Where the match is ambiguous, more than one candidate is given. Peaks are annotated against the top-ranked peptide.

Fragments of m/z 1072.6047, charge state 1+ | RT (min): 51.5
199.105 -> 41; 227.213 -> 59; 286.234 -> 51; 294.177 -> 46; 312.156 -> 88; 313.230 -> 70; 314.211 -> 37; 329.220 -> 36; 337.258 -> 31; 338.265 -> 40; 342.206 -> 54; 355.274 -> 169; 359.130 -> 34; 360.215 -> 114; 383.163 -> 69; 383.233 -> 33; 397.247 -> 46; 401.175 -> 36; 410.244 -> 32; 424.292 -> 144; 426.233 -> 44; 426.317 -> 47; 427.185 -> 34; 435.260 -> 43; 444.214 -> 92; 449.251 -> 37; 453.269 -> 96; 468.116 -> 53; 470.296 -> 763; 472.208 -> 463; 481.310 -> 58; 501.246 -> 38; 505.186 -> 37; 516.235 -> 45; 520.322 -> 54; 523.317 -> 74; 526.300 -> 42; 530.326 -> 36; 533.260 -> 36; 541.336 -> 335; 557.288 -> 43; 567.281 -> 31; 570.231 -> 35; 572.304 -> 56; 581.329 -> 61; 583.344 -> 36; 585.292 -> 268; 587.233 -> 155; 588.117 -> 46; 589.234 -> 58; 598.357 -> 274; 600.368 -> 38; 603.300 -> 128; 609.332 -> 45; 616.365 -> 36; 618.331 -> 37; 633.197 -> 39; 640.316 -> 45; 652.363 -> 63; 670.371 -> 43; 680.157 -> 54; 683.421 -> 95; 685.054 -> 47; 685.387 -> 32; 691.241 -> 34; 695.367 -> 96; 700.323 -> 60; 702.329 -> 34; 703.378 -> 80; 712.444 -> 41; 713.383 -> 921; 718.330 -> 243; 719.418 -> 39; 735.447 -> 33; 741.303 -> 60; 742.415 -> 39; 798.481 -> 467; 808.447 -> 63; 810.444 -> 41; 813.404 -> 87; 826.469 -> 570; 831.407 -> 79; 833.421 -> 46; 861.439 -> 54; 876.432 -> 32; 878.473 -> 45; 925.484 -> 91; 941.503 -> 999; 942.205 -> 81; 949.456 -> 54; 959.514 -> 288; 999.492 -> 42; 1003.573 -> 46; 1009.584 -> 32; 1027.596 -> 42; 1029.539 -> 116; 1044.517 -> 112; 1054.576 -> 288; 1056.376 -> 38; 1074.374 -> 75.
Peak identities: 342.206 is y3-18; 355.274 is b3; 360.215 is y3; 470.296 is b4; 523.317 is b5-18; 541.336 is b5; 581.329 is b6-17; 585.292 is y6-18; 598.357 is b6; 603.300 is y6; 685.387 is a7; 695.367 is b7-18; 700.323 is y7-18; 713.383 is b7; 718.330 is y7; 798.481 is a8; 808.447 is b8-18; 813.404 is y8-18; 826.469 is b8; 831.407 is y8; 941.503 is b9; 1054.576 is p-18
Peptide: KLLDAGDLDI [confident, 99%]
Elemental formula: C47H81N11O17
Calculated mass: 1071.5812 Da
Precursor error: +15.1 ppm
Bond coverage: 8 of 9
Precursor neutral mass: 1071.597 Da

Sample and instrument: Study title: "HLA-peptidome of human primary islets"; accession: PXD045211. The specimen is from Homo sapiens. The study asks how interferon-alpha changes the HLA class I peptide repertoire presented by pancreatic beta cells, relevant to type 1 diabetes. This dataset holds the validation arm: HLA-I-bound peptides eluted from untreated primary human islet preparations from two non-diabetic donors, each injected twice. Recorded for this sample: material: pancreatic islets; clinical group: non-diabetic donor; treatment: none (untreated); extract: HLA class I-bound peptides (W6/32 immunoprecipitation). The peptides were measured without protease digestion. Measured on timsTOF SCP.